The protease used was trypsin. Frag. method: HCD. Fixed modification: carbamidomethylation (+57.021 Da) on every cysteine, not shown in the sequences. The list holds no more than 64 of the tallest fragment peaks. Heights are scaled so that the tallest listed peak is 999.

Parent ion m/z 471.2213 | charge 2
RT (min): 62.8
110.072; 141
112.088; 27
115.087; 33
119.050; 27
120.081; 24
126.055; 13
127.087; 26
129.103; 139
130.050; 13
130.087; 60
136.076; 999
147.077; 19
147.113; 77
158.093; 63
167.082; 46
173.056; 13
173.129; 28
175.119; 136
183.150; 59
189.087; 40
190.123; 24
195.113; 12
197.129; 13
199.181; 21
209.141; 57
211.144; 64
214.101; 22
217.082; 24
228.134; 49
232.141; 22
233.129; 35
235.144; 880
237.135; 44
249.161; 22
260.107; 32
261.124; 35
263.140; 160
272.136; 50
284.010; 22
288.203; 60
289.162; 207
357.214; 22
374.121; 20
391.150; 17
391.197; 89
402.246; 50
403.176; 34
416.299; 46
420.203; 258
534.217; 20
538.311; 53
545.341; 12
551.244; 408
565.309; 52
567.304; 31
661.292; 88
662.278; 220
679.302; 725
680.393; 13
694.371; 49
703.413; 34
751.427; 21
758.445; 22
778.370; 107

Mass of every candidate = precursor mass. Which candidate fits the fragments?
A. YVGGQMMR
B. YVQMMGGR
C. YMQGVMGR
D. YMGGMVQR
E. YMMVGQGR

B. How many b and y ions does each candidate match? 4 for A, 9 for B, 3 for C, 3 for D and 3 for E.

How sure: 99%
Fragment annotation:
* 112.088 = imm. R-17
* 136.076 = imm. Y
* 158.093 = y1-17
* 175.119 = y1
* 228.134 = internal-VQ
* 232.141 = y2
* 235.144 = a2
* 260.107 = internal-QM
* 263.140 = b2
* 272.136 = y3-17
* 289.162 = y3
* 391.150 = internal-QMM
* 391.197 = b3
* 403.176 = y4-17
* 420.203 = y4
* 534.217 = y5-17
* 551.244 = y5
* 662.278 = y6-17
* 679.302 = y6
* 778.370 = y7